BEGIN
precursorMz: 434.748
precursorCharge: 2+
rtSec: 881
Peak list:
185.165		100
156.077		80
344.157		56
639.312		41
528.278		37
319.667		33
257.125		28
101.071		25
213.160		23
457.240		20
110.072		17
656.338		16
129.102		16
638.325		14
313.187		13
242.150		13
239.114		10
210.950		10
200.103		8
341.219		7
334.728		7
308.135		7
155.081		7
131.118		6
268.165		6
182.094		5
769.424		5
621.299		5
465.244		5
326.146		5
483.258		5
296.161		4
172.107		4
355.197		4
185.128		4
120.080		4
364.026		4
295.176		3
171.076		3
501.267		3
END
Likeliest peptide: VLQAISTH
Est. probability: 0.99
Next best: none
Modifications: none
Formula: C38H65N11O12
Bonds covered: 7 of 7
From protein: Testis-specific H1 histone (H1-7, Q75WM6)
Residues: 64-71
Organism: Homo sapiens
Specificity: one end was not made by the enzyme
Assignments:
156.08: y(1)
257.13: y(2)
344.16: y(3)
457.24: y(4)
528.28: y(5)
656.34: y(6)
769.42: y(7)
213.16: b(2)
341.22: b(3)
239.11: y(2)-H2O
326.15: y(3)-H2O
638.33: y(6)-H2O
639.31: y(6)-NH3
319.67: y(6)-H2O(2+)
185.17: a(2)
172.11: int. QA-CO
185.13: int. AI
200.10: int. QA
242.15: int. LQ
313.19: int. LQA
101.07: immonium Q
110.07: immonium H

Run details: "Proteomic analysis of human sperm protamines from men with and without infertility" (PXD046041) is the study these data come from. Taxonomy: Homo sapiens. Experimental condition: material: sperm; extract: acid-extracted protamines, gel bands of protamine 1 and 2. Digestion protease: chymotrypsin. These spectra were measured on Orbitrap Fusion Lumos.